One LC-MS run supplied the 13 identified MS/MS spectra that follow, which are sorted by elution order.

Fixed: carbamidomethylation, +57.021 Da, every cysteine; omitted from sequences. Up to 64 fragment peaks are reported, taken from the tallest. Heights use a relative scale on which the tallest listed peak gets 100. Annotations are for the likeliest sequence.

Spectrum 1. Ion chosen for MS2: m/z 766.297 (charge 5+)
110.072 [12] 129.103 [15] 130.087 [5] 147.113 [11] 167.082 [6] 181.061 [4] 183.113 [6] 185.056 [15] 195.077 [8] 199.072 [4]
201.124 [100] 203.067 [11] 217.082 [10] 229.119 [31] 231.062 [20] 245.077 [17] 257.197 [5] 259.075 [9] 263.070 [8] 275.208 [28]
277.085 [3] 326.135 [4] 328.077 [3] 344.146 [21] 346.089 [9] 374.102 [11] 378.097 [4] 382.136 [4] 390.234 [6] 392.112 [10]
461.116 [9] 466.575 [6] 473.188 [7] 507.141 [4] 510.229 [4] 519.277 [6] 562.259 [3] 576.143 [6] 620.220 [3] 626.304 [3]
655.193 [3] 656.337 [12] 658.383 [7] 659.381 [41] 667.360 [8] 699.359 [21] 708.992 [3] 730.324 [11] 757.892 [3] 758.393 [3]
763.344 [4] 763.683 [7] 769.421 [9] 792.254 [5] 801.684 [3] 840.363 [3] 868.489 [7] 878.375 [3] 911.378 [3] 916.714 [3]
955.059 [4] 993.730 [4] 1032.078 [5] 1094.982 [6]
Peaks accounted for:
| m/z | ion |
|---|---|
| 147.113 | y1 |
| 275.208 | y2 |
| 390.234 | y3 |
| 519.277 | y4 |
| 656.337 | y5 |
| 769.421 | y6 |
| 868.489 | y7 |
| 699.359 | y12^2+ |
| 466.575 | y12^3+ |
| 1094.982 | y19^2+ |
| 730.324 | y19^3+ |
| 763.344 | y20^3+ |
| 801.684 | y21^3+ |
| 878.375 | y23^3+ |
| 916.714 | y24^3+ |
| 955.059 | y25^3+ |
| 229.119 | b2 |
| 344.146 | b3 |
| 473.188 | b4 |
| 620.220 | b5 |
| 129.103 | y1-18 |
| 130.087 | y1-17 |
| 257.197 | y2-18 |
| 667.360 | y12-64^2+ |
| 326.135 | b3-18 |
| 201.124 | a2 |
| 203.067 | int. DD-28 |
| 217.082 | int. DE-28 |
| 231.062 | int. DD |
| 245.077 | int. DE |
| 259.075 | int. EM(+15.99)-18 |
| 263.070 | int. M(+15.99)D |
| 277.085 | int. EM(+15.99) |
| 346.089 | int. DDD |
| 374.102 | int. DEM(+15.99)-18 |
| 378.097 | int. M(+15.99)DD |
| 382.136 | int. HED |
| 392.112 | int. DEM(+15.99) |
| 461.116 | int. DDDD |
| 507.141 | int. DEM(+15.99)D |
| 510.229 | int. HEDK |
| 110.072 | imm(H) |
| 763.683 | y20^3+ 13C |
Ranking: {"DLDEM(+15.99)DDDDDDDDVGDHDDDHPGM(+15.99)EVVLHEDKK": "99%"}
Source protein: 116 kDa U5 small nuclear ribonucleoprotein component (EFTUD2, Q15029)
Position in protein: 32-64
Organism: Homo sapiens

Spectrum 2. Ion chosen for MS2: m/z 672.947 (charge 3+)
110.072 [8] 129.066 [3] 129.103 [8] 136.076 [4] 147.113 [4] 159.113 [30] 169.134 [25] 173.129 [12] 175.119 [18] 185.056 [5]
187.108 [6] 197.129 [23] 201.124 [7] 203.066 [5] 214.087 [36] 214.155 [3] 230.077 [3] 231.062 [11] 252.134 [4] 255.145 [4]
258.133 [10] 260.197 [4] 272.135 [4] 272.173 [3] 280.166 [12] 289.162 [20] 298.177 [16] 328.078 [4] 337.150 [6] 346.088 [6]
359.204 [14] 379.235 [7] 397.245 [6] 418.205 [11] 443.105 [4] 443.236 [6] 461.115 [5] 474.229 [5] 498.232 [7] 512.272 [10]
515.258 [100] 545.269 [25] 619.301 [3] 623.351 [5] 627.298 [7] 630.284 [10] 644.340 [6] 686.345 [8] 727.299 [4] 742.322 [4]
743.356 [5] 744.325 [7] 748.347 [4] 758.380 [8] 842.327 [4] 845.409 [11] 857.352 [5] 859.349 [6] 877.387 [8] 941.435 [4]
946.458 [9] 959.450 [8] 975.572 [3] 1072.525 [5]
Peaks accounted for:
| m/z | ion |
|---|---|
| 175.119 | y1 |
| 289.162 | y2 |
| 418.205 | y3 |
| 515.258 | y4 |
| 258.133 | y4^2+ |
| 630.284 | y5 |
| 744.325 | y6 |
| 859.349 | y7 |
| 187.108 | b2 |
| 272.135 | y2-17 |
| 498.232 | y4-17 |
| 727.299 | y6-17 |
| 842.327 | y7-17 |
| 159.113 | a2 |
| 280.166 | int. PVT-18 |
| 298.177 | int. PVT |
| 346.088 | int. DDD |
| 397.245 | int. VPVT |
| 461.115 | int. DDDD |
| 512.272 | int. PVTVD |
| 627.298 | int. PVTVDD |
Ranking: {"SVPVTVDDDDDDNDPENR": "90%"}
Source protein: Transcriptional regulator ATRX (ATRX, P46100)
Position in protein: 1253-1270
Organism: Homo sapiens

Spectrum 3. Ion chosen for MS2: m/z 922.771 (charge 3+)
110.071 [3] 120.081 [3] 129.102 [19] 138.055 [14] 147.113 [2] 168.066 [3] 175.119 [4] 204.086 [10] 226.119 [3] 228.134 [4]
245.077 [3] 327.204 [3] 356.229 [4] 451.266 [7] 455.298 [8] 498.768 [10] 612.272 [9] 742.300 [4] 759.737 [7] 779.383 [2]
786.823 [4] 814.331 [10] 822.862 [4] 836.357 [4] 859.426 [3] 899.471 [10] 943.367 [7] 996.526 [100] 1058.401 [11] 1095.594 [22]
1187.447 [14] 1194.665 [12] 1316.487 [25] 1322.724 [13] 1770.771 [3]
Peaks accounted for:
| m/z | ion |
|---|---|
| 175.119 | y1 |
| 451.266 | y3 |
| 899.471 | y7 |
| 996.526 | y8 |
| 498.768 | y8^2+ |
| 1095.594 | y9 |
| 1194.665 | y10 |
| 1322.724 | y12 |
| 612.272 | b5 |
| 814.331 | b7 |
| 943.367 | b8 |
| 1058.401 | b9 |
| 1187.447 | b10 |
| 1316.487 | b11 |
| 786.823 | b14^2+ |
| 836.357 | b15^2+ |
| 1770.771 | b16 |
| 742.300 | b13-18^2+ |
| 228.134 | int. GAV |
| 245.077 | int. ED |
| 327.204 | int. GAVV |
| 356.229 | int. KGAV |
| 110.071 | imm(H) |
Ranking: {"RPNEDSDEDEEKGAVVPPVHDIYR": "99%"}
Source protein: Cleavage stimulation factor subunit 3 (CSTF3, Q12996)
Position in protein: 686-709
Organism: Homo sapiens

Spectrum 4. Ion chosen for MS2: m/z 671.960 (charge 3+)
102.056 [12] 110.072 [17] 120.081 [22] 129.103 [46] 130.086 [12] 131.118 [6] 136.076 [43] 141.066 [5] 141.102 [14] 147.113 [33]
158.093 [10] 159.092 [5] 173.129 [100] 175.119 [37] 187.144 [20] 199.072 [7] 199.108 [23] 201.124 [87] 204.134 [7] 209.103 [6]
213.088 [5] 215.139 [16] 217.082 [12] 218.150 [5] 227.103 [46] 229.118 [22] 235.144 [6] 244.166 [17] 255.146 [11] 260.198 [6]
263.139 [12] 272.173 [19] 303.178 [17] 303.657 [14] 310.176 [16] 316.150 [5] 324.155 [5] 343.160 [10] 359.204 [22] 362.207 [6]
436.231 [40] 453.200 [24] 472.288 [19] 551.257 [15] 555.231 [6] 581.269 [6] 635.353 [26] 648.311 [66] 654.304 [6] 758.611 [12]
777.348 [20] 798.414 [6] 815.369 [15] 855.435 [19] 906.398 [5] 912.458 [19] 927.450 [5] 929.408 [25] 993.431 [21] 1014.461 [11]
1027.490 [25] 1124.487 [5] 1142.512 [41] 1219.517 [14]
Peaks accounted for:
| m/z | ion |
|---|---|
| 175.119 | y1 |
| 436.231 | y4 |
| 551.257 | y5 |
| 648.311 | y6 |
| 777.348 | y7 |
| 906.398 | y8 |
| 993.431 | y9 |
| 1219.517 | y11 |
| 229.118 | b2 |
| 343.160 | b3 |
| 158.093 | y1-17 |
| 316.150 | y6-17^2+ |
| 201.124 | a2 |
| 324.155 | int. PEP |
| 453.200 | int. PEPE |
| 102.056 | imm(E) |
| 120.081 | imm(F) |
Ranking: {"DLNPEPEPESEEPDGGFR": "99%"}
Source protein: Protein phosphatase 1 regulatory subunit 12C (PPP1R12C, Q9BZL4)
Position in protein: 667-684
Organism: Homo sapiens

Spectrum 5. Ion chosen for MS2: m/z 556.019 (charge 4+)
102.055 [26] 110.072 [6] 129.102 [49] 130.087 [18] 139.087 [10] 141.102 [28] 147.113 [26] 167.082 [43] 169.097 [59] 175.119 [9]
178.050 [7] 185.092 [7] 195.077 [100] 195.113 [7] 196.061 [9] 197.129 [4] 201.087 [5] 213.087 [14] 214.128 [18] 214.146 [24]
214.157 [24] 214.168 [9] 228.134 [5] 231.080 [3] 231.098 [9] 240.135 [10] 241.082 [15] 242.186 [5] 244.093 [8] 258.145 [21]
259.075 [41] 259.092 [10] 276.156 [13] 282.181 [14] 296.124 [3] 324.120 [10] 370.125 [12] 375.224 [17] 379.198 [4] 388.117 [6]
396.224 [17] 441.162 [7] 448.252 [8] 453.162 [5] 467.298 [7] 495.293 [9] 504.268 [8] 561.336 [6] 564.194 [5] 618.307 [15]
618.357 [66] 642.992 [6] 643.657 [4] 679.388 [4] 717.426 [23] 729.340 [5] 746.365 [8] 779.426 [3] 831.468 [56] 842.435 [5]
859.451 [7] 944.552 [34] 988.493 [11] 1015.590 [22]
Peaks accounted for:
| m/z | ion |
|---|---|
| 147.113 | y1 |
| 276.156 | y2 |
| 375.224 | y3 |
| 504.268 | y4 |
| 618.307 | y5 |
| 746.365 | y6 |
| 859.451 | y7 |
| 988.493 | y8 |
| 679.388 | y11^2+ |
| 779.426 | y13^2+ |
| 129.102 | y1-18 |
| 130.087 | y1-17 |
| 258.145 | y2-18 |
| 729.340 | y6-17 |
| 213.087 | b2-64 |
| 259.075 | b2-18 |
| 388.117 | b3-18 |
| 102.055 | a1 |
Ranking: {"EM(+15.99)EEEAEKLKELQNEVEK": "99%"}

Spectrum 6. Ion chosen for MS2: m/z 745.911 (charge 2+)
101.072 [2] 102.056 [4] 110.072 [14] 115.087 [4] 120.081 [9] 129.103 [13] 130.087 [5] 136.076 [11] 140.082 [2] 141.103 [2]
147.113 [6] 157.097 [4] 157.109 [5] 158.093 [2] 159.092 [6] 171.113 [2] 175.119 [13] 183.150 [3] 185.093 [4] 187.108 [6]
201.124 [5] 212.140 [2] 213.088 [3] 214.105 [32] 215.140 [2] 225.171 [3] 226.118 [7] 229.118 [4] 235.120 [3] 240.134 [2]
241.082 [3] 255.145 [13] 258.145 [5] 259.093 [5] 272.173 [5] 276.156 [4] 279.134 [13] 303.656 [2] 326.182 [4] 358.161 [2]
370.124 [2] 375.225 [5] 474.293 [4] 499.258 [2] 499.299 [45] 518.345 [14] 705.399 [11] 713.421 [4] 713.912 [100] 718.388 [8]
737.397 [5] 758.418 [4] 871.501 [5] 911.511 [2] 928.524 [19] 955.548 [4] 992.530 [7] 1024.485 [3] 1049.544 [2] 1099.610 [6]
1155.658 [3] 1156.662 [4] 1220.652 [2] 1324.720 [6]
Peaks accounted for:
| m/z | ion |
|---|---|
| 175.119 | y1 |
| 272.173 | y2 |
| 499.299 | y5 |
| 992.530 | b8 |
| 1049.544 | b9 |
| 157.109 | y1-18 |
| 158.093 | y1-17 |
| 255.145 | y2-17 |
| 326.182 | y3-17 |
| 928.524 | b8-64 |
| 1155.658 | b11-64 |
| 713.912 | parent-64^2+ |
| 737.397 | parent-17^2+ |
| 136.076 | imm(Y) |
| 1156.662 | b11-64 13C |
Ranking: {"RLLYM(+15.99)AIDGVAPR": "90%"}

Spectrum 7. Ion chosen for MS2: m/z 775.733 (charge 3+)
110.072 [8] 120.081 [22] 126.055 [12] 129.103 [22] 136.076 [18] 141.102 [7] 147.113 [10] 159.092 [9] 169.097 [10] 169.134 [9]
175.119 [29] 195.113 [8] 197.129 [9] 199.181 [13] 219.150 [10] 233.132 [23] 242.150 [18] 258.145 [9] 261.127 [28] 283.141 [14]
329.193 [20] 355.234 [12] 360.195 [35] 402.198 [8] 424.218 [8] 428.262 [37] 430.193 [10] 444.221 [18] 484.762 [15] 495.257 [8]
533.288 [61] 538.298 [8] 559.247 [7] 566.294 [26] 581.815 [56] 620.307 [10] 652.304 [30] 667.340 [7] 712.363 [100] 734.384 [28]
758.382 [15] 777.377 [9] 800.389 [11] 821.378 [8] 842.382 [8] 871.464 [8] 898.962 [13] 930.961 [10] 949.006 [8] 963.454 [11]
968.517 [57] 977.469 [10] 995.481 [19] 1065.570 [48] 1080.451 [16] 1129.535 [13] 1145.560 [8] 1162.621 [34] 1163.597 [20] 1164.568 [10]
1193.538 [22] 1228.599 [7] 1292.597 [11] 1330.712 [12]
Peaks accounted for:
| m/z | ion |
|---|---|
| 175.119 | y1 |
| 329.193 | y3 |
| 428.262 | y4 |
| 758.382 | y7 |
| 871.464 | y8 |
| 968.517 | y9 |
| 484.762 | y9^2+ |
| 1065.570 | y10 |
| 533.288 | y10^2+ |
| 1162.621 | y11 |
| 581.815 | y11^2+ |
| 1330.712 | y13 |
| 430.193 | b5 |
| 995.481 | b12 |
| 977.469 | b12-18 |
| 1145.560 | b14-18 |
| 402.198 | a5 |
| 258.145 | int. GVT |
| 424.218 | int. PPAGT |
| 495.257 | int. PPAGTA |
Ranking: {"GDGVTPPAGTAAPAPPPLSQDVPGR": "90%"}
Source protein: Histone-lysine N-methyltransferase EHMT2 (EHMT2, Q96KQ7)
Position in protein: 551-575
Organism: Homo sapiens

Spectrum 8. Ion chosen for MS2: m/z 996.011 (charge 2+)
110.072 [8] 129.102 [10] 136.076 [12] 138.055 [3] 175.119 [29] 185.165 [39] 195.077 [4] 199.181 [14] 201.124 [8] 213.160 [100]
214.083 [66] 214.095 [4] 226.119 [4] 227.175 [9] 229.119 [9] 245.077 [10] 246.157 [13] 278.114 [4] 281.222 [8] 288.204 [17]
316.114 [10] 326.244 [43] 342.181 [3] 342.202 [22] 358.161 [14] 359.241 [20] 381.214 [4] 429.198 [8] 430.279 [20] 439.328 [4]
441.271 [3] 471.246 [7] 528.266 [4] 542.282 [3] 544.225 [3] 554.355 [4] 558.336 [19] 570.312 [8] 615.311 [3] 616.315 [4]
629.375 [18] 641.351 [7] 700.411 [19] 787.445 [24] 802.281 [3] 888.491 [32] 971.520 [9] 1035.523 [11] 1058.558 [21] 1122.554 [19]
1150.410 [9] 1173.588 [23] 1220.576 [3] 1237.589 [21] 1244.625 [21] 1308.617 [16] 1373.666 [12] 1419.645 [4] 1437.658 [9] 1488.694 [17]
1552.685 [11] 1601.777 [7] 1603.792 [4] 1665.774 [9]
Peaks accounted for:
| m/z | ion |
|---|---|
| 175.119 | y1 |
| 288.204 | y2 |
| 359.241 | y3 |
| 430.279 | y4 |
| 558.336 | y5 |
| 629.375 | y6 |
| 700.411 | y7 |
| 787.445 | y8 |
| 888.491 | y9 |
| 1035.523 | y10 |
| 1122.554 | y11 |
| 1237.589 | y12 |
| 1308.617 | y13 |
| 1437.658 | y14 |
| 1552.685 | y15 |
| 1665.774 | y16 |
| 213.160 | b2 |
| 326.244 | b3 |
| 439.328 | b4 |
| 554.355 | b5 |
| 1058.558 | y11-64 |
| 1173.588 | y12-64 |
| 1244.625 | y13-64 |
| 1373.666 | y14-64 |
| 1419.645 | y14-18 |
| 1488.694 | y15-64 |
| 1601.777 | y16-64 |
| 185.165 | a2 |
| 199.181 | int. IL-28 |
| 201.124 | int. LD-28 |
| 227.175 | int. IL |
| 229.119 | int. LD |
| 245.077 | int. DE |
| 316.114 | int. DEA |
| 342.202 | int. ILD |
| 358.161 | int. LDE |
| 429.198 | int. LDEA |
| 441.271 | int. VILD |
| 471.246 | int. ILDE |
Ranking: {"IVILDEADSM(+15.99)TSAAQAALR": "99%"}
Source protein: Replication factor C subunit 4 (RFC4, P35249)
Position in protein: 146-164
Organism: Homo sapiens

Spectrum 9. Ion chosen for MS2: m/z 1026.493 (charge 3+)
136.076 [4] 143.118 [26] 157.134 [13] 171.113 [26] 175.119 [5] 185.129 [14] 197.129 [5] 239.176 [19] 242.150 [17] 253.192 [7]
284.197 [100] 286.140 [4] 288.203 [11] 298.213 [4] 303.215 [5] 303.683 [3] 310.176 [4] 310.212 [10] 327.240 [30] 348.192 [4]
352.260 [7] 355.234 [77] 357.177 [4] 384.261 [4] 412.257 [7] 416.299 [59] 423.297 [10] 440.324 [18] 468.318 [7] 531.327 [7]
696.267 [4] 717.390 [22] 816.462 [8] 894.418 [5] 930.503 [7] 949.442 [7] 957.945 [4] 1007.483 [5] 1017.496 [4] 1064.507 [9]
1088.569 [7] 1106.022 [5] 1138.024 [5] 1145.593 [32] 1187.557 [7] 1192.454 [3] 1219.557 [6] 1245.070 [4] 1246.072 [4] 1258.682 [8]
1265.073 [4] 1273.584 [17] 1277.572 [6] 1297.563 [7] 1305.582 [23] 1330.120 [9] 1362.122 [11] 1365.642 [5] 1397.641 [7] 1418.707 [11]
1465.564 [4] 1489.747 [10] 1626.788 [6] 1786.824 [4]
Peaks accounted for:
| m/z | ion |
|---|---|
| 303.215 | y2 |
| 416.299 | y3 |
| 531.327 | y4 |
| 717.390 | y6 |
| 816.462 | y7 |
| 930.503 | y8 |
| 1088.569 | y10 |
| 1145.593 | y11 |
| 1258.682 | y12 |
| 1418.707 | y13 |
| 1489.747 | y14 |
| 1786.824 | y16 |
| 957.945 | y17^2+ |
| 1007.483 | y18^2+ |
| 1138.024 | y20^2+ |
| 1219.557 | y21^2+ |
| 1305.582 | y23^2+ |
| 1362.122 | y24^2+ |
| 1397.641 | y25^2+ |
| 171.113 | b2 |
| 284.197 | b3 |
| 355.234 | b4 |
| 468.318 | b5 |
| 1064.507 | b10 |
| 949.442 | y17-17^2+ |
| 1106.022 | y20-64^2+ |
| 1187.557 | y21-64^2+ |
| 1273.584 | y23-64^2+ |
| 1330.120 | y24-64^2+ |
| 1365.642 | y25-64^2+ |
| 1265.073 | b24-18^2+ |
| 143.118 | a2 |
| 327.240 | a4 |
| 440.324 | a5 |
| 157.134 | int. LA-28 |
| 185.129 | int. LA |
| 242.150 | int. ALG |
| 286.140 | int. LGD |
| 298.213 | int. LLA |
| 357.177 | int. ALGD |
| 136.076 | imm(Y) |
Ranking: {"GLLALGDYM(+15.99)NVQCHACIGGTNVGEDIRK": "99%"}
Source protein: Eukaryotic initiation factor 4A-III (EIF4A3, P38919)
Position in protein: 125-152
Organism: Homo sapiens

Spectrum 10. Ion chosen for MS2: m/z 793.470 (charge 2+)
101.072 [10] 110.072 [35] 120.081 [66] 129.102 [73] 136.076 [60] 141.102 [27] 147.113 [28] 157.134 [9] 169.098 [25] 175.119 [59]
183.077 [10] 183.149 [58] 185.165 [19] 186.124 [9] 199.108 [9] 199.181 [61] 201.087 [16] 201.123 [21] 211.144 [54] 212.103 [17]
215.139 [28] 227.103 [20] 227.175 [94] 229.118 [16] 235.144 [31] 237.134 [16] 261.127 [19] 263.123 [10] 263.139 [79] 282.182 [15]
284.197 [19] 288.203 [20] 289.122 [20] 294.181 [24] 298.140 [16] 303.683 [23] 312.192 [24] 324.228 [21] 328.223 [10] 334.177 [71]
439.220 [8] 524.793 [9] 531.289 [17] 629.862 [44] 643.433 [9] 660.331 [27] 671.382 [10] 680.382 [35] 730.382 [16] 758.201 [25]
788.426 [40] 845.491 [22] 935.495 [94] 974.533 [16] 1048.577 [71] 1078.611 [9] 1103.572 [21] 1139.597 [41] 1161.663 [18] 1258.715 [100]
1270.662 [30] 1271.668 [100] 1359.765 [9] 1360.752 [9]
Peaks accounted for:
| m/z | ion |
|---|---|
| 175.119 | y1 |
| 288.203 | y2 |
| 531.289 | y4 |
| 660.331 | y5 |
| 788.426 | y6 |
| 935.495 | y7 |
| 1048.577 | y8 |
| 524.793 | y8^2+ |
| 1161.663 | y9 |
| 1258.715 | y10 |
| 629.862 | y10^2+ |
| 1359.765 | y11 |
| 680.382 | y11^2+ |
| 227.175 | b2 |
| 328.223 | b3 |
| 671.382 | y11-18^2+ |
| 199.181 | a2 |
| 294.181 | int. LTP-18 |
| 312.192 | int. LTP |
| 324.228 | int. PII |
| 120.081 | imm(F) |
Ranking: {"ILTPIIFKEENLR": "99%"}
Source protein: Small ribosomal subunit protein mS22 (MRPS22, P82650)
Position in protein: 204-216
Organism: Homo sapiens

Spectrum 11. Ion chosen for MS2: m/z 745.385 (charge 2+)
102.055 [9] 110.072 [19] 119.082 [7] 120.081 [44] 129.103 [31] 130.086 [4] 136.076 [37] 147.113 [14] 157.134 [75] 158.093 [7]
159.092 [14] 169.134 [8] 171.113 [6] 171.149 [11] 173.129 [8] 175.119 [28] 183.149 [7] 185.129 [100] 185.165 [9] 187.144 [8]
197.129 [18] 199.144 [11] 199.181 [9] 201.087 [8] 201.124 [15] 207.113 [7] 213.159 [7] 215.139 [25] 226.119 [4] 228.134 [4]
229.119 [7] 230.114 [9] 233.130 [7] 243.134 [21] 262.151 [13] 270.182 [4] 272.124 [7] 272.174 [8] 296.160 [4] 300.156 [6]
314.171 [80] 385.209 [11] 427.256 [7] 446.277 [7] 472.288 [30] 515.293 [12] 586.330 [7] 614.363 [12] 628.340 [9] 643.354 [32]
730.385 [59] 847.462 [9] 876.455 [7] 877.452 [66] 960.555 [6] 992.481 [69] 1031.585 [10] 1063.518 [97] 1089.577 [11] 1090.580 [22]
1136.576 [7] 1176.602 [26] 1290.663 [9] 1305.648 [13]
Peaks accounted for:
| m/z | ion |
|---|---|
| 175.119 | y1 |
| 262.151 | y2 |
| 472.288 | y4 |
| 586.330 | y5 |
| 643.354 | y6 |
| 730.385 | y7 |
| 877.452 | y8 |
| 992.481 | y9 |
| 1063.518 | y10 |
| 1176.602 | y11 |
| 1305.648 | y12 |
| 185.129 | b2 |
| 314.171 | b3 |
| 427.256 | b4 |
| 158.093 | y1-17 |
| 296.160 | b3-18 |
| 157.134 | a2 |
| 173.129 | int. LS-28 |
| 201.124 | int. LS |
| 215.139 | int. LE-28 |
| 243.134 | int. LE |
| 300.156 | int. IAD |
| 102.055 | imm(E) |
| 120.081 | imm(F) |
Ranking: {"ALEIADFSGNPLSR": "99%"}
Source protein: Protein scribble homolog (SCRIB, Q14160)
Position in protein: 106-119
Organism: Homo sapiens

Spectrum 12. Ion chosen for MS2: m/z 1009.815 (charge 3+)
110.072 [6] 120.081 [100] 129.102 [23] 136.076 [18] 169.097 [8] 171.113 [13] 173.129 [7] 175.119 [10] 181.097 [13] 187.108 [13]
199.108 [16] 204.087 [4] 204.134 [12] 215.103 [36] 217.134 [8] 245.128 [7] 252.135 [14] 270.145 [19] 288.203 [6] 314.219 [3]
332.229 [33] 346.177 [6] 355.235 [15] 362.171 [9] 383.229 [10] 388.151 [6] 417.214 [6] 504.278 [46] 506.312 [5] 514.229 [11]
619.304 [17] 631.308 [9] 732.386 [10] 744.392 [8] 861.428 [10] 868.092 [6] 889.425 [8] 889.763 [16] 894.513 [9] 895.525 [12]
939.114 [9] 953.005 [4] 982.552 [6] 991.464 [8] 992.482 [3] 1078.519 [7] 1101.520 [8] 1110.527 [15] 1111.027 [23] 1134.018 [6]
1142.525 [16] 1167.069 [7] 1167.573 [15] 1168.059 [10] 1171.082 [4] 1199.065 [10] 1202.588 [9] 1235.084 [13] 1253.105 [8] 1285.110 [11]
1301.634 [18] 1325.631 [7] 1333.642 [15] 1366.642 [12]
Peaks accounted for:
| m/z | ion |
|---|---|
| 204.134 | y2 |
| 332.229 | y3 |
| 504.278 | y5 |
| 619.304 | y6 |
| 732.386 | y7 |
| 861.428 | y8 |
| 1366.642 | y13 |
| 1142.525 | y21^2+ |
| 1199.065 | y22^2+ |
| 1285.110 | y24^2+ |
| 1333.642 | y25^2+ |
| 889.425 | y25^3+ |
| 215.103 | b2 |
| 362.171 | b3 |
| 631.308 | b6 |
| 744.392 | b7 |
| 129.102 | y1-18 |
| 314.219 | y3-18 |
| 1110.527 | y21-64^2+ |
| 1134.018 | y21-17^2+ |
| 1167.069 | y22-64^2+ |
| 1253.105 | y24-64^2+ |
| 1301.634 | y25-64^2+ |
| 187.108 | a2 |
| 171.113 | int. IG |
| 181.097 | int. PT-18 |
| 199.108 | int. PT |
| 217.134 | int. FP-28 |
| 245.128 | int. FP |
| 252.135 | int. PTA-18 |
| 270.145 | int. PTA |
| 346.177 | int. FPT |
| 383.229 | int. PTAI |
| 417.214 | int. FPTA |
| 120.081 | imm(F) |
| 889.763 | y25^3+ 13C |
| 1111.027 | y21-64^2+ 13C |
| 1167.573 | y22-64^2+ 13C |
Ranking: {"VDFPTAIGM(+15.99)VVERDDGSTLM(+15.99)EIDGDKGK": "90%"}
Source protein: Actin-like protein 6A (ACTL6A, O96019)
Position in protein: 35-62
Organism: Homo sapiens

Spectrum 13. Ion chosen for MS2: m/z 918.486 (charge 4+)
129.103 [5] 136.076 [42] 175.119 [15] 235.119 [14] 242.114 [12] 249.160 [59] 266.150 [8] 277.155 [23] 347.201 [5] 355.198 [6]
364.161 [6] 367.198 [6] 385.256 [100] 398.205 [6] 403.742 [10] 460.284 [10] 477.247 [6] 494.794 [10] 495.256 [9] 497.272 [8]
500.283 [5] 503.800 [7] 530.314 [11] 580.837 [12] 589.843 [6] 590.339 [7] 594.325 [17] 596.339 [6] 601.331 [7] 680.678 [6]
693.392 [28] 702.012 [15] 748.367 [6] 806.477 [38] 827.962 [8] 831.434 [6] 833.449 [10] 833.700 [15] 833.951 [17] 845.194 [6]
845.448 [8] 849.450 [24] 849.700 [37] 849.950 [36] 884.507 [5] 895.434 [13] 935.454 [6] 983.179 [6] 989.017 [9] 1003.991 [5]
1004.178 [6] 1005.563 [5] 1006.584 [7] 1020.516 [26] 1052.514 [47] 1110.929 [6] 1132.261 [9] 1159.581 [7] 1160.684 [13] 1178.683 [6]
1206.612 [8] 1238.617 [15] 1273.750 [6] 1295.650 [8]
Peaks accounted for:
| m/z | ion |
|---|---|
| 175.119 | y1 |
| 385.256 | y3 |
| 500.283 | y4 |
| 601.331 | y5 |
| 748.367 | y6 |
| 895.434 | y7 |
| 1238.617 | y10 |
| 935.454 | y15^2+ |
| 1003.991 | y16^2+ |
| 1052.514 | y17^2+ |
| 702.012 | y17^3+ |
| 1159.581 | y19^2+ |
| 1132.261 | y30^3+ |
| 849.450 | y30^4+ |
| 277.155 | b2 |
| 831.434 | y7-64 |
| 1020.516 | y17-64^2+ |
| 1178.683 | b11-17 |
| 249.160 | a2 |
| 235.119 | int. PH |
| 266.150 | int. PPA |
| 364.161 | int. PHE |
| 367.198 | int. PPAT |
| 398.205 | int. PATQ |
| 477.247 | int. LPHE |
| 495.256 | int. PPATQ |
| 497.272 | int. PATQV |
| 594.325 | int. PPATQV |
| 596.339 | int. PATQVV |
| 136.076 | imm(Y) |
| 849.700 | y30^4+ 13C |
| 849.950 | y30^4+ 13C2 |
Ranking: {"YLPPATQVVLISATLPHEILEM(+15.99)TNKFM(+15.99)TDPIR": "90%"}
Source protein: Eukaryotic initiation factor 4A-III (EIF4A3, P38919)
Position in protein: 207-238
Organism: Homo sapiens

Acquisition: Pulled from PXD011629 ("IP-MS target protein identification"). Recorded for this sample: material: SDS-PAGE gel band of immunoprecipitate; treatment: immunoprecipitation with monoclonal antibody; extract: antibody pull-down, in-gel digest. Enzyme used for proteolysis: trypsin. Fragmentation was done with HCD.